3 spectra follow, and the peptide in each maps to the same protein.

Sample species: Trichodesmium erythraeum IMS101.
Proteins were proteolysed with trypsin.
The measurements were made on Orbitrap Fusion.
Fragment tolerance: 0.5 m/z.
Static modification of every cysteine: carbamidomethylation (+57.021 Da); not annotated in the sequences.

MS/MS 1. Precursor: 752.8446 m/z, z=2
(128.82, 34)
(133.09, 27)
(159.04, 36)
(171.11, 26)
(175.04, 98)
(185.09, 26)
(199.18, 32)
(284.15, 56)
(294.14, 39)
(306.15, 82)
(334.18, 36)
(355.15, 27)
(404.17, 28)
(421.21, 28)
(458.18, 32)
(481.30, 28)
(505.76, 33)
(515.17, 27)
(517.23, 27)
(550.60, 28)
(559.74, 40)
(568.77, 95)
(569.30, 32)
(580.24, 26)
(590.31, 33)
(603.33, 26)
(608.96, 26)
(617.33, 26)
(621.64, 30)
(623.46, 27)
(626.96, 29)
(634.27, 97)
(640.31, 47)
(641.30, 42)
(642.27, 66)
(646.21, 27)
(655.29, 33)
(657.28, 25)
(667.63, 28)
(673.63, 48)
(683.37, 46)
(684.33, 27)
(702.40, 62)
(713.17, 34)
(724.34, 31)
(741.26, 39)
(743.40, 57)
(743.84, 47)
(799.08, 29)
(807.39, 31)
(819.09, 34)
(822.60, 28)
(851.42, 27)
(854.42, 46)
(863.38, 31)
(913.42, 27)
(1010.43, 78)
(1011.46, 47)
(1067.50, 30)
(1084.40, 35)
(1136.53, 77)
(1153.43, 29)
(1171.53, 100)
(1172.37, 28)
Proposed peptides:
#1 FWSETLNNNDHK, 99%
Labelled peaks:
159.04: immonium W
284.15: y2
306.15: a2
334.18: b2
404.17: b3-17
421.21: b3
741.26: y6
743.84: p-18(2+)
854.42: y7
1084.40: y9
1153.43: y10-18
1171.53: y10
1172.37: y10 M+1

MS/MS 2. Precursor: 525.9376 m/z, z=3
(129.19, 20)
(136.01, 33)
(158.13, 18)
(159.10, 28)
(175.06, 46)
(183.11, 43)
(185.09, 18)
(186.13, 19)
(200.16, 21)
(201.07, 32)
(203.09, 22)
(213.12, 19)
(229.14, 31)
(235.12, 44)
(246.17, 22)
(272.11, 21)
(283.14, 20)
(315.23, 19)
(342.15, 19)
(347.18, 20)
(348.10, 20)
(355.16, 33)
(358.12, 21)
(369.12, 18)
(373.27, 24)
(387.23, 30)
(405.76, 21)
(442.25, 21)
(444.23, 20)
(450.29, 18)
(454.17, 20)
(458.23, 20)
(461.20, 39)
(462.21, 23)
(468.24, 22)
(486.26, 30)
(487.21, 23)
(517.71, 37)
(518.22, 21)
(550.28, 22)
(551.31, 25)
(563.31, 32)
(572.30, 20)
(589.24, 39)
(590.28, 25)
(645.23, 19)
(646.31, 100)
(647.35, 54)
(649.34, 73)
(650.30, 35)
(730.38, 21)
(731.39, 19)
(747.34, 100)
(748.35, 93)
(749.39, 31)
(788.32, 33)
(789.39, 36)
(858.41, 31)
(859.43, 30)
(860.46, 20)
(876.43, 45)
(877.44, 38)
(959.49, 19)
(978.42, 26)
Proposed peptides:
#1 LDASVLTETGQNTAR, 99%
Labelled peaks:
175.06: y1
201.07: a2
229.14: b2
246.17: y2
272.11: a3
347.18: y3
369.12: b4-18
387.23: b4
444.23: y4-17
458.23: a5
461.20: y4
468.24: b5-18
486.26: b5
572.30: y5-17
589.24: y5
646.31: y6
647.35: y6 M+1
730.38: y7-17
747.34: y7
876.43: y8

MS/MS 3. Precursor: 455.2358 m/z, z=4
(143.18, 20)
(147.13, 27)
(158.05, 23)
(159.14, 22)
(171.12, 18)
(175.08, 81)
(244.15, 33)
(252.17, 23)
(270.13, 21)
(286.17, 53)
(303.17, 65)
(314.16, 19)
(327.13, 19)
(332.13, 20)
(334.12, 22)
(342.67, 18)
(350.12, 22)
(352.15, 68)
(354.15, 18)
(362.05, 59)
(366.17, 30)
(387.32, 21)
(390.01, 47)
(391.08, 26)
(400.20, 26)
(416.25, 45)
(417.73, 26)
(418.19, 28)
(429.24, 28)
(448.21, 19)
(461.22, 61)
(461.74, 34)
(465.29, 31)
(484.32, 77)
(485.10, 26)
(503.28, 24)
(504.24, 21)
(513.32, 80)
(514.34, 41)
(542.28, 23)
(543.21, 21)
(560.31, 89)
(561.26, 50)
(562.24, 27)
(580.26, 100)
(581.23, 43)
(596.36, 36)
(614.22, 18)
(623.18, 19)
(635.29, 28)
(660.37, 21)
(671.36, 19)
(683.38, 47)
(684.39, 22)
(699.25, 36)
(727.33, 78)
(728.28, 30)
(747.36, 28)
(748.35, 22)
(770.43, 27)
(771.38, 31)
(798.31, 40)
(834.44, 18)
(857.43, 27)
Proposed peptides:
#1 DVHLDFAVSSSM(ox)LRPK, 99%
Labelled peaks:
147.13: y1
244.15: y2
334.12: b3-18
352.15: b3
400.20: y3
417.73: y7(2+)
461.22: y8(2+)
465.29: b4
513.32: y4
580.26: b5
581.23: b5 M+1
660.37: y5
727.33: b6
728.28: b6 M+1
747.36: y6
798.31: b7
834.44: y7

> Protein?
Phosphoglycerate mutase (Tery_2181, Q113B2).

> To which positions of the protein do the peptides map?
LDASVLTETGQNTAR (25-39), FWSETLNNNDHK (144-155), DVHLDFAVSSSMLRPK (281-296).

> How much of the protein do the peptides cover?
The coverage comes to 43 of 452 residues, or 10%.